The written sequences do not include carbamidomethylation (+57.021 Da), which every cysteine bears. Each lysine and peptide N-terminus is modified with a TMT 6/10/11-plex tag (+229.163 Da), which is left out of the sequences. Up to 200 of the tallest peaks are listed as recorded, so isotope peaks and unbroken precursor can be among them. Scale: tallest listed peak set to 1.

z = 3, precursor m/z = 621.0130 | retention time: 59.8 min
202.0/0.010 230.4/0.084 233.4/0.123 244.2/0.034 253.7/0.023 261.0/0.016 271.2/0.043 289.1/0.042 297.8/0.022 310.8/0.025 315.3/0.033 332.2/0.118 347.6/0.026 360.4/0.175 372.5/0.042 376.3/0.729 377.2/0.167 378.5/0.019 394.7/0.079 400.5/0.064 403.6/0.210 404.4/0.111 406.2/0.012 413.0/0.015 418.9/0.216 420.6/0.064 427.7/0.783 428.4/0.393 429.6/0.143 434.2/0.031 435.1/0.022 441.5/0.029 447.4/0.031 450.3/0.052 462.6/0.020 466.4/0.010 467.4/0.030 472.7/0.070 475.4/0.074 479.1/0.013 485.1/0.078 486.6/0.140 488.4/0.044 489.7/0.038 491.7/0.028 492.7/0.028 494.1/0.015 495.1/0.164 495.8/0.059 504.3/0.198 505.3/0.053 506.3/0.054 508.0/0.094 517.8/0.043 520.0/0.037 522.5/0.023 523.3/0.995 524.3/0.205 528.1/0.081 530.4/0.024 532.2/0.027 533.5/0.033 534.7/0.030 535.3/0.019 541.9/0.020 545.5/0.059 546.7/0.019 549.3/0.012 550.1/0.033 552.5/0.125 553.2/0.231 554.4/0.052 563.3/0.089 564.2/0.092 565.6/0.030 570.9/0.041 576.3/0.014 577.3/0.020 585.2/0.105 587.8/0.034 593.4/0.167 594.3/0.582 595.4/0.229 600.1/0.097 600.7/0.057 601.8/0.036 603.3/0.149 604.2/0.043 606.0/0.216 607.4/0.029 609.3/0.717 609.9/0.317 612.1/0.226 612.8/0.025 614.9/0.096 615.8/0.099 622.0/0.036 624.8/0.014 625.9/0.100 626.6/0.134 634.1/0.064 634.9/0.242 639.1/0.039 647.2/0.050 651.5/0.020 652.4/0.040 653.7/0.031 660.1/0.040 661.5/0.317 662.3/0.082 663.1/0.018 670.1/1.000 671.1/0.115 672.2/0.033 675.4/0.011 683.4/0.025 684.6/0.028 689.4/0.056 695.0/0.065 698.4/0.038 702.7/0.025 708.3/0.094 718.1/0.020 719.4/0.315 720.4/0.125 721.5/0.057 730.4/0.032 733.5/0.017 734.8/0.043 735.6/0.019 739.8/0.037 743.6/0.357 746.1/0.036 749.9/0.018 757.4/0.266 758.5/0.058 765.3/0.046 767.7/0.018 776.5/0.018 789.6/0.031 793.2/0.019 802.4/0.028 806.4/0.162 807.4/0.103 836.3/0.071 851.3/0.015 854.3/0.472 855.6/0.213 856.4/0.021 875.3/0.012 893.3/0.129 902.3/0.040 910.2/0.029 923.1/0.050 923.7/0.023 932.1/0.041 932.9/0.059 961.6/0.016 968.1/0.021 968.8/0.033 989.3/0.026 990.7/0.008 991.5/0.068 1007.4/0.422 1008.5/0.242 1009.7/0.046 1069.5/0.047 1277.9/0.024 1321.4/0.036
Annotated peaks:
| m/z | ion |
|---|---|
| 376.3 | y1 |
| 523.3 | y2 |
| 594.3 | y3 |
| 757.4 | y4 |
| 854.3 | y5 |
| 427.7 | y5^2 |
| 528.1 | y7^2 |
| 563.3 | b3 |
| 719.4 | b5 |
| 806.4 | b6 |
| 403.6 | b6^2 |
| 1007.4 | b8 |
| 504.3 | b8^2 |
| 553.2 | b9^2 |
| 670.1 | b11^2 |
| 743.6 | b12^2 |
| 506.3 | y2-NH3 |
| 377.2 | y1+i |
| 524.3 | y2+i |
| 595.4 | y3+i |
| 720.4 | b5+i |
| 758.5 | y4+i |
| 807.4 | b6+i |
| 1008.5 | b8+i |
Proposed peptide: GLYGVSSNPYAFK
Reliability: secure, 99%
Mods: only the fixed ones; Molecular formula: C82[13C]8H135N17[15N]2O23; Error: -0.8 ppm; Share of listed intensity explained: 46%; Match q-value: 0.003; Protein match: Terminal uridylyltransferase 7 (Tut7, Q5BLK4); Taxon: Mus musculus; Observed mass: 1860.017 Da

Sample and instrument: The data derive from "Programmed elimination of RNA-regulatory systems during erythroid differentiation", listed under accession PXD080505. The study covers Homo sapiens and Mus musculus. Proteolysis: trypsin. For these spectra the fragmentation method was CID. Expect fragment mass errors of up to 0.5 m/z.